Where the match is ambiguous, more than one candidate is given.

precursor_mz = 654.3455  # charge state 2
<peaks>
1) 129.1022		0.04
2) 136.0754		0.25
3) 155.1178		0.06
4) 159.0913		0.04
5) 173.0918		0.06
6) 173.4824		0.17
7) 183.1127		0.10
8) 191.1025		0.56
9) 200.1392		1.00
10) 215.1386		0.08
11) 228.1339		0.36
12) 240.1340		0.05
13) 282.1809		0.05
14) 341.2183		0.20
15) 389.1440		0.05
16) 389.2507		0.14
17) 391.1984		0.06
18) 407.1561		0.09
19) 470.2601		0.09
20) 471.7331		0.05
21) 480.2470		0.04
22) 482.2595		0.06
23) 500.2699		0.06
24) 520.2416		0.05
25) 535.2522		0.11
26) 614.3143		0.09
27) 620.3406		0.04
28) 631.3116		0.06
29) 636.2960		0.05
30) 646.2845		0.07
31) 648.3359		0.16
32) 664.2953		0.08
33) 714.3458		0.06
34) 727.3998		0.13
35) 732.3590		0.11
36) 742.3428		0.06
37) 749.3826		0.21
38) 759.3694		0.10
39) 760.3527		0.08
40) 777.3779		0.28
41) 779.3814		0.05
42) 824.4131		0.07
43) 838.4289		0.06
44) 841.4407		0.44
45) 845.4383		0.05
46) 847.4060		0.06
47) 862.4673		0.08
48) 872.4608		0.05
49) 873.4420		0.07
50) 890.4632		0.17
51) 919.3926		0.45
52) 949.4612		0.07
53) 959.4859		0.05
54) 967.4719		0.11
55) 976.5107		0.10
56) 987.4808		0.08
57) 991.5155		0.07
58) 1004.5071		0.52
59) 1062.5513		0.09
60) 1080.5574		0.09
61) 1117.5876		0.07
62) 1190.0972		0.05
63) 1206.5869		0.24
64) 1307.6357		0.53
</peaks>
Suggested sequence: NLLEKENYLTA (confidence 99%)
PTMs: none
Error: -0.3 ppm
Organism: Homo sapiens
Residues whose order the peaks leave open: N1-L2, K5-E6, T10-A11
Annotated peaks:
<peaks>
1) 129.1022		0.04 ?
2) 136.0754		0.25 imm(Y)
3) 155.1178		0.06 ?
4) 159.0913		0.04 ?
5) 173.0918		0.06 y2-H2O
6) 173.4824		0.17 ?
7) 183.1127		0.10 ?
8) 191.1025		0.56 y2
9) 200.1392		1.00 a2
10) 215.1386		0.08 int(LT)
11) 228.1339		0.36 b2
12) 240.1340		0.05 ?
13) 282.1809		0.05 ?
14) 341.2183		0.20 b3
15) 389.1440		0.05 int(ENY-H2O)
16) 389.2507		0.14 ?
17) 391.1984		0.06 int(NYL)
18) 407.1561		0.09 int(ENY)
19) 470.2601		0.09 b4
20) 471.7331		0.05 ?
21) 480.2470		0.04 ?
22) 482.2595		0.06 ?
23) 500.2699		0.06 int(LEKE)
24) 520.2416		0.05 int(ENYL)
25) 535.2522		0.11 int(KENY)
26) 614.3143		0.09 ?
27) 620.3406		0.04 ?
28) 631.3116		0.06 ?
29) 636.2960		0.05 ?
30) 646.2845		0.07 ?
31) 648.3359		0.16 ?
32) 664.2953		0.08 ?
33) 714.3458		0.06 ?
34) 727.3998		0.13 b6
35) 732.3590		0.11 ?
36) 742.3428		0.06 ?
37) 749.3826		0.21 ?
38) 759.3694		0.10 ?
39) 760.3527		0.08 ?
40) 777.3779		0.28 ?
41) 779.3814		0.05 ?
42) 824.4131		0.07 b7-NH3
43) 838.4289		0.06 y7
44) 841.4407		0.44 b7
45) 845.4383		0.05 ?
46) 847.4060		0.06 ?
47) 862.4673		0.08 ?
48) 872.4608		0.05 ?
49) 873.4420		0.07 ?
50) 890.4632		0.17 ?
51) 919.3926		0.45 ?
52) 949.4612		0.07 y8-H2O
53) 959.4859		0.05 ?
54) 967.4719		0.11 y8
55) 976.5107		0.10 a8
56) 987.4808		0.08 b8-NH3
57) 991.5155		0.07 ?
58) 1004.5071		0.52 b8
59) 1062.5513		0.09 y9-H2O
60) 1080.5574		0.09 y9
61) 1117.5876		0.07 b9
62) 1190.0972		0.05 ?
63) 1206.5869		0.24 ?
64) 1307.6357		0.53 ?
</peaks>

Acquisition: The sample derives from Homo sapiens. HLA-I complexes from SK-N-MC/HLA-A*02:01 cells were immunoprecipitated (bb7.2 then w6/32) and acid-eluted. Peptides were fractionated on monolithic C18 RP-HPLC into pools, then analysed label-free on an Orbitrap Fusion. Recorded for this sample: run type: fraction series; strain: SK-N-MC expressing HLA-A*02:01; material: cells; health: Ewing sarcoma; treatment: untreated; extract: HLA class I peptides (bb7.2 immunoprecipitation); fraction: 9. The peptides were not produced by a protease digestion step. Measured on Orbitrap Fusion.